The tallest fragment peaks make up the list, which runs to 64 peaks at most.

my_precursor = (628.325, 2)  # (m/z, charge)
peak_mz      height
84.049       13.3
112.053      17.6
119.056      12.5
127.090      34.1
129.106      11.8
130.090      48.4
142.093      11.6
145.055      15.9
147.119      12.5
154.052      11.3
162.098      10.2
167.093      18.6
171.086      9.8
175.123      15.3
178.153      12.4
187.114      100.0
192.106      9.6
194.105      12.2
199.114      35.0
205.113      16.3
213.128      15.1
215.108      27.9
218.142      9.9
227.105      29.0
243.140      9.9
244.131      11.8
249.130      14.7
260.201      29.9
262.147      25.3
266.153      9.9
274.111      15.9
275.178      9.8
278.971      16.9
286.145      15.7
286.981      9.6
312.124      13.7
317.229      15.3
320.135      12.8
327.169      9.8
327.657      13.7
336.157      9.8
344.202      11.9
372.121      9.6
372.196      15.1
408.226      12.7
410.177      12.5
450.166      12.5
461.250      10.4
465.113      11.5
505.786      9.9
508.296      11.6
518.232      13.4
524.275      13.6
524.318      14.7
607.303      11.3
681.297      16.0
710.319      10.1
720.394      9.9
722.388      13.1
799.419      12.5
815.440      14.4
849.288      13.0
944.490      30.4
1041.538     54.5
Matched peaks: 147.119: y(1), 260.201: y(2), 524.318: y(4), 344.202: y(5)++, 815.440: y(6), 408.226: y(6)++, 944.490: y(7), 1041.538: y(8), 215.108: b(2), 129.106: y(1)-H2O, 130.090: y(1)-NH3, 187.114: a(2), 518.232: PEQY internal, 681.297: PEQYY internal, 84.049: immonium E-H2O
Call: DVPEQYYTLK
ID confidence: 0.99
Alternative assignments: none
PTMs: none; Molecular formula: C58H86N12O19; Cleavages seen: 7 of 9; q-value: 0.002; Order not shown by the fragments: D1-V2, Y7-T8

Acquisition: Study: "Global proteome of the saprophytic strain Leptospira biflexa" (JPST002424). Recorded for this sample: organism: Leptospira biflexa; strain: serovar Patoc strain Patoc 1 (Paris); fraction: gel section 9. The proteins underwent trypsin digestion. Measured on Q Exactive.